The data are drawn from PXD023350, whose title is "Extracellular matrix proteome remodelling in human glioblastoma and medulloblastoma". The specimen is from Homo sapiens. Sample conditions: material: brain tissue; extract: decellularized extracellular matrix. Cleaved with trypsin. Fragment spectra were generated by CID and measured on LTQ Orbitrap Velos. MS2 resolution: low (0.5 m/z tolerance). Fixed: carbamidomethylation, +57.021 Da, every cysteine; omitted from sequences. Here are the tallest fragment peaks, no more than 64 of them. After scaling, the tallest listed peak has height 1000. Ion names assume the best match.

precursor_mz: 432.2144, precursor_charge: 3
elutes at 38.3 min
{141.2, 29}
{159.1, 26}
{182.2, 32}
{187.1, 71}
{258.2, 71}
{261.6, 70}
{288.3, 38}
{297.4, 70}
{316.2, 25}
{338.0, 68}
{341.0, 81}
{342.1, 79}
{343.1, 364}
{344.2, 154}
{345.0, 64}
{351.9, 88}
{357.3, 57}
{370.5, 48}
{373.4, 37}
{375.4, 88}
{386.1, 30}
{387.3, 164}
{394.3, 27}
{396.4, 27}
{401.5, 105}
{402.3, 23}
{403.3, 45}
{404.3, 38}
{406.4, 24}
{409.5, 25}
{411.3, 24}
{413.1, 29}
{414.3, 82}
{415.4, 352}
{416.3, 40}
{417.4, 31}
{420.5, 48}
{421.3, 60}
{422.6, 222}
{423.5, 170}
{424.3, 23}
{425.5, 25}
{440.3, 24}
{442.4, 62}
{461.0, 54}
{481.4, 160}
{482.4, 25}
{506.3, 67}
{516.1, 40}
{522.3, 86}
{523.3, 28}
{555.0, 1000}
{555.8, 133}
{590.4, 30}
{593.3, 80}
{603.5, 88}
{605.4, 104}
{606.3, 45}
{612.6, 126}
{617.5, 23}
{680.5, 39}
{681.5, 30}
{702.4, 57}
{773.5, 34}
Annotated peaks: 375.4 -> y3, 522.3 -> y4, 593.3 -> y5, 421.3 -> y7²⁺, 555.0 -> b4, 702.4 -> b5, 351.9 -> b5²⁺, 387.3 -> b6²⁺, 343.1 -> b5-H2O²⁺ or b5-NH3²⁺, 523.3 -> y4+i, 555.8 -> b4+i
First choice: RCHTM[Oxidation]AFVTR 80%